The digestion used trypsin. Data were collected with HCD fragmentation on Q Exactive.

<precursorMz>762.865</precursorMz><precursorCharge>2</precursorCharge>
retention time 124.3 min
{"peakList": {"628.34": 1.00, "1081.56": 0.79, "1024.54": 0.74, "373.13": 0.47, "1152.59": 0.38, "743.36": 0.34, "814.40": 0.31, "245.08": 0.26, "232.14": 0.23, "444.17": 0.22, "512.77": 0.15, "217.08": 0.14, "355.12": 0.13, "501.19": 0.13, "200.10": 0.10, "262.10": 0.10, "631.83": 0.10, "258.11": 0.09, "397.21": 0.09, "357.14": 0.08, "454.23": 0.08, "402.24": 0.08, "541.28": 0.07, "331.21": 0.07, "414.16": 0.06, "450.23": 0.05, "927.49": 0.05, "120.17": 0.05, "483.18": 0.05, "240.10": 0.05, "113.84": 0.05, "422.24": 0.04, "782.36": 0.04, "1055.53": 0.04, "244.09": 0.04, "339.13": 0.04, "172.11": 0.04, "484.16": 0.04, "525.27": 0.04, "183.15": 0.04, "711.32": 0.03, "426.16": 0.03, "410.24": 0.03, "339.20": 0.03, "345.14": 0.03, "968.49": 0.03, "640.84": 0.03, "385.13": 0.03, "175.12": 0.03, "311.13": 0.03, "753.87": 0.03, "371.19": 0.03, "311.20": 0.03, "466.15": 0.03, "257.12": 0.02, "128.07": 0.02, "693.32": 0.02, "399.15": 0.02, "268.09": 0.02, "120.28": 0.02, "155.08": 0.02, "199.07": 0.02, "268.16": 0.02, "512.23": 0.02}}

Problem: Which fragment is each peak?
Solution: y(1)+ +R = 175.12, y(2)+ +G = 232.14, y(3)+ +V = 331.21, y(4)+ +A = 402.24, y(6)+ +PE = 628.34, y(7)+ +D = 743.36, y(8)+ +A = 814.40, y(9)+ +L = 927.49, y(10)+ +P = 1024.54, y(10)++ = 512.77, y(11)+ +G = 1081.56, y(11)++ = 541.28, y(12)+ +A = 1152.59, y(13)++ +Q = 640.84, b(2)+ +DE = 245.08, b(3)+ +Q = 373.13, b(4)+ +A = 444.17, b(5)+ +G = 501.19, b(7)+ +PL = 711.32, b(8)+ +A = 782.36, y(13)-H2O++ = 631.83, b(3)-H2O+ = 355.12, b(4)-H2O+ = 426.16, b(5)-H2O+ = 483.18, b(5)-NH3+ = 484.16, b(7)-H2O+ = 693.32, a(2)+ = 217.08, a(3)+ = 345.14, internal GP = 155.08, internal QA-CO = 172.11, internal QA = 200.10, internal EQ-H2O = 240.10, internal QAG = 257.12, internal EQ = 258.11, internal GPL = 268.16, internal AGPL = 339.20, internal PLAD = 397.21, internal PEAVG = 454.23

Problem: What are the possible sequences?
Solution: DEQAGPLADPEAVGR
Confidence in the match: 99%
Next best: none found

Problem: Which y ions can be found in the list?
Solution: y1, y2, y3, y4, y6, y7, y8, y9, y10, y11, y12 and y13.